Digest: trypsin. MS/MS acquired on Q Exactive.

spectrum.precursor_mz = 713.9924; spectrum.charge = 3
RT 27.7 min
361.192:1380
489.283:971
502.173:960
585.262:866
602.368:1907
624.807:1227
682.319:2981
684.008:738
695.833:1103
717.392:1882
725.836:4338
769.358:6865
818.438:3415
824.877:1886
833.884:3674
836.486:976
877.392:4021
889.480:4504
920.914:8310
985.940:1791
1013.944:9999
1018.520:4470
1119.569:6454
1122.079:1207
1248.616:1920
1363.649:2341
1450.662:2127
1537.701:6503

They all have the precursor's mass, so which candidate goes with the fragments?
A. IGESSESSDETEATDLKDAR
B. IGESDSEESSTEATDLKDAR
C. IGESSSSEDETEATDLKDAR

IGESSESSDETEATDLKDAR, choice A.

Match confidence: 99%
Peak assignments: y4+ at 489.28, b6-H2O+ at 585.26, y5+ at 602.37, y11++ at 624.81, y12++ at 682.32, y6+ at 717.39, y13++ at 725.84, y14++ at 769.36, y7+ at 818.44, y15-H2O++ at 824.88, y15++ at 833.88, y16++ at 877.39, y8+ at 889.48, y17++ at 920.91, y19++ at 1013.94, y9+ at 1018.52, y10+ at 1119.57, y11+ at 1248.62, y12+ at 1363.65, y13+ at 1450.66, y14+ at 1537.70